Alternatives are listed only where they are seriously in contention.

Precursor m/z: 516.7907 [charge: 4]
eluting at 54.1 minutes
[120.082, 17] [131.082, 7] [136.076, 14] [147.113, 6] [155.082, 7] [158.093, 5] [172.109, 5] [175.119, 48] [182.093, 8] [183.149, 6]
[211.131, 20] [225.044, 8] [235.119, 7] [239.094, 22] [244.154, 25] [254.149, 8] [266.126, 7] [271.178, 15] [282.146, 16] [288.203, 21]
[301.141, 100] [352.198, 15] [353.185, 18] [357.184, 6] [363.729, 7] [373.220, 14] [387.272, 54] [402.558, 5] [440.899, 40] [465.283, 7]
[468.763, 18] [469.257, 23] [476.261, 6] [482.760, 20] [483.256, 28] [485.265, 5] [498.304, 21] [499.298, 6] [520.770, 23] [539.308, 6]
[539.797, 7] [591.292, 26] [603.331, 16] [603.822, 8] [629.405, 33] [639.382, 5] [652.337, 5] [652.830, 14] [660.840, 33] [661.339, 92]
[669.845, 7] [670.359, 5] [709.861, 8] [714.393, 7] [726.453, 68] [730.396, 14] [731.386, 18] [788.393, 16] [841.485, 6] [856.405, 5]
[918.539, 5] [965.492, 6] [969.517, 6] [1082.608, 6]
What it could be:
- QAVALHQPHLQDPLEVLR (prob. 0.90)
Theoretical neutral mass: 2063.1276 Da
Matched intensity: 61%
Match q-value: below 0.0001
Source protein: Nicotinate-nucleotide--dimethylbenzimidazole phosphoribosyltransferase (cobT, Q57DN9)
Position in protein: 208-225
Order taken from the database: Q1-H9, L14-E15
Labelled peaks: b12-NH3 2+ = 661.339, y6 = 726.453, y3 = 387.272, y1 = 175.119, y5 = 629.405, b12-H2O 2+ = 660.840, b9-NH3 2+ = 483.256, internal-PHLQD = 591.292, y4-H2O = 498.304, y2 = 288.203, b9-H2O 2+ = 482.760, b7-NH3 = 731.386, b4-NH3 = 353.185, b6-NH3 = 603.331, b3-NH3 = 282.146, a3 = 271.178, b4-H2O = 352.198, b7-H2O = 730.396, b13-NH3 2+ = 709.861, b2-H2O = 182.093, b11-NH3 2+ = 603.822, internal-PH = 235.119, y6 2+ = 363.729, b5-H2O = 465.283, b12 2+ = 669.845, b10-NH3 2+ = 539.797, internal-HQ = 266.126, y12-NH3 2+ = 714.393, y8 = 969.517, y7 = 841.485, y9 = 1082.608, y8-H2O 2+ = 476.261, b9-NH3 = 965.492, b10-H2O 2+ = 539.308, y8 2+ = 485.265, a2 = 172.109, y1-NH3 = 158.093

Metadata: Organism of origin: Brucella abortus. Enzymatic digestion was performed using trypsin. The spectra were recorded on Q Exactive.